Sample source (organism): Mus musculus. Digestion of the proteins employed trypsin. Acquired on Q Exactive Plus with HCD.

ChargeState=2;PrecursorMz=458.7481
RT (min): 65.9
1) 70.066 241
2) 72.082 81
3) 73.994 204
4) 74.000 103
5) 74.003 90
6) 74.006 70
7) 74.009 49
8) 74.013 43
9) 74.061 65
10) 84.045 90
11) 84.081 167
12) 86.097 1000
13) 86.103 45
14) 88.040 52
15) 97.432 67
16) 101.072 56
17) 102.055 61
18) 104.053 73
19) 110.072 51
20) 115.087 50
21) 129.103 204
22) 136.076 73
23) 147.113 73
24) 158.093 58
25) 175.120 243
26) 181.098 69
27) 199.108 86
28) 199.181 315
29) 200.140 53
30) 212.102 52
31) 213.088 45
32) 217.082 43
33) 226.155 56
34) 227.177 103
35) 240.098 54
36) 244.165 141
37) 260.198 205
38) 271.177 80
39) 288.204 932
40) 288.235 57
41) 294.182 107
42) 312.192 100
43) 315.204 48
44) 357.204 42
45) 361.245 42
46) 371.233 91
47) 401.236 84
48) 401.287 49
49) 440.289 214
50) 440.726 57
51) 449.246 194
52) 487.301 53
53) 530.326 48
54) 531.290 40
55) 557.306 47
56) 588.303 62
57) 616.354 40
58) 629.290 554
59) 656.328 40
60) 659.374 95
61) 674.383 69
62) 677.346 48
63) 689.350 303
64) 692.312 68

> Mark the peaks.
  175.120 y1 +R
  288.204 y2 +L
  531.290 y4 +NE
  629.290 b5
  158.093 y1-NH3
  271.177 y2-NH3
  240.098 b2-H2O
  101.072 a1
  84.045 E-H2O immonium
  84.081 K-NH3 immonium
  86.097 L/I immonium
  102.055 E immonium

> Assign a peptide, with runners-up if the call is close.
QEKNELR
Confidence: high, 85%

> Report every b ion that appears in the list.
b5.